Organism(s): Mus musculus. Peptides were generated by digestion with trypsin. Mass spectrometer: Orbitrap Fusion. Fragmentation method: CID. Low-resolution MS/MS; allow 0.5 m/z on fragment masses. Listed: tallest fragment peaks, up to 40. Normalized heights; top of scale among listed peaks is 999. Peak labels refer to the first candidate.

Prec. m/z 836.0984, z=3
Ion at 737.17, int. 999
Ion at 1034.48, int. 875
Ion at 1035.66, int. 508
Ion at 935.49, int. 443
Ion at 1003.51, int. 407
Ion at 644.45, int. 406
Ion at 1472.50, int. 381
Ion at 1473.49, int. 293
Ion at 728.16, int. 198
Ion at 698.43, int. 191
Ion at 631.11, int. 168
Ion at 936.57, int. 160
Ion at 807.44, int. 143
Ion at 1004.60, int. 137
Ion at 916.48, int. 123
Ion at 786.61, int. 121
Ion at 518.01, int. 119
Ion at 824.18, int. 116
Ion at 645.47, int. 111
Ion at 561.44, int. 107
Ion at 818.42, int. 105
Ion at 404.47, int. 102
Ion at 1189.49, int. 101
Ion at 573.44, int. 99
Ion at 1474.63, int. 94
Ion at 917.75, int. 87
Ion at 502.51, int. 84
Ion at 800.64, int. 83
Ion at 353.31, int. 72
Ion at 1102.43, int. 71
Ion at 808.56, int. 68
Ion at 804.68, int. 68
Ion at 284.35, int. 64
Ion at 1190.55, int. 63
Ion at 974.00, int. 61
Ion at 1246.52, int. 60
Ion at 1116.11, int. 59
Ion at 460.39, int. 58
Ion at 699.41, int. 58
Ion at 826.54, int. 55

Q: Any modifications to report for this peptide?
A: Yes. The peptide carries the following: a TMT 6/10/11-plex tag on the N-terminus.

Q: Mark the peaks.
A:
404.47 → b5++
460.39 → y4
502.51 → y9++
518.01 → b7++
561.44 → y5
573.44 → b3
631.11 → y12++
644.45 → b4
645.47 → b4 M+1
698.43 → y6
699.41 → y6 M+1
737.17 → y14++
786.61 → y15++
807.44 → b5
808.56 → b5 M+1
916.48 → y8
935.49 → b6
936.57 → b6 M+1
1003.51 → y9
1004.60 → y9 M+1
1034.48 → b7
1035.66 → b7 M+1
1102.43 → y10
1116.11 → b19++
1189.49 → y11
1190.55 → y11 M+1
1246.52 → b9
1472.50 → y14
1473.49 → y14 M+1

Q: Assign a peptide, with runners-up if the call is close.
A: [TMT6plex]-LTEAYQVPDASVSSMHTALTR
Est. probability: 0.99